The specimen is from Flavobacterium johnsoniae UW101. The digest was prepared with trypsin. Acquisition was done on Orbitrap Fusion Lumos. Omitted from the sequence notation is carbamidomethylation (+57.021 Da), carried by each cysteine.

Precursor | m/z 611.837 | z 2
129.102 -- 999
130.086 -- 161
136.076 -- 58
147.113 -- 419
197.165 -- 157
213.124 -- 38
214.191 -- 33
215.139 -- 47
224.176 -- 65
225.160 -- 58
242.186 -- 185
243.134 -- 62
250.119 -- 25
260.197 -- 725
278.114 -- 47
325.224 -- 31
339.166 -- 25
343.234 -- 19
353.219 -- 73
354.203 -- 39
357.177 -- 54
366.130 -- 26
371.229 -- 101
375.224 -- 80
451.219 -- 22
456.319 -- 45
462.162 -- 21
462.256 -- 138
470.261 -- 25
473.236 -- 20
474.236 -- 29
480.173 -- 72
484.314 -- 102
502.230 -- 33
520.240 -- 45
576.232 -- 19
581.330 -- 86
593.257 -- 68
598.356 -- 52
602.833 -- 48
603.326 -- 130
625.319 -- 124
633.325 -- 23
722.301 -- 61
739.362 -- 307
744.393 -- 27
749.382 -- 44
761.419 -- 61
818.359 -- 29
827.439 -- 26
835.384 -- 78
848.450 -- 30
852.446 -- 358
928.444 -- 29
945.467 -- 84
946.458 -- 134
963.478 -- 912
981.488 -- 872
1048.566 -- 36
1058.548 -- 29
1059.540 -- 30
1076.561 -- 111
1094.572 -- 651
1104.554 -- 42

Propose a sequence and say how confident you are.
* KLEINYSDIK, probability 0.99

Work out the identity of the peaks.
129.102 → y1-H2O
130.086 → y1-NH3
136.076 → Imm-Y
147.113 → y1
214.191 → a2
215.139 → int(LE-CO)
224.176 → b2-H2O
225.160 → b2-NH3
242.186 → b2
243.134 → int(LE)
250.119 → int(NY-CO)
260.197 → y2
278.114 → int(NY)
339.166 → int(EIN-H2O)
343.234 → a3
353.219 → b3-H2O
354.203 → b3-NH3
357.177 → int(EIN)
366.130 → int(YSD)
371.229 → b3
375.224 → y3
456.319 → a4
462.256 → y4
470.261 → int(LEIN)
473.236 → b8-H2O++
480.173 → int(NYSD)
484.314 → b4
520.240 → int(EINY)
581.330 → b5-NH3
598.356 → b5
602.833 → parent-H2O++
603.326 → parent-NH3++
625.319 → y5
739.362 → y6
744.393 → b6-NH3
761.419 → b6
848.450 → b7
852.446 → y7
945.467 → b8-H2O
946.458 → b8-NH3
963.478 → b8
981.488 → y8
1048.566 → a9
1058.548 → b9-H2O
1059.540 → b9-NH3
1076.561 → b9
1094.572 → y9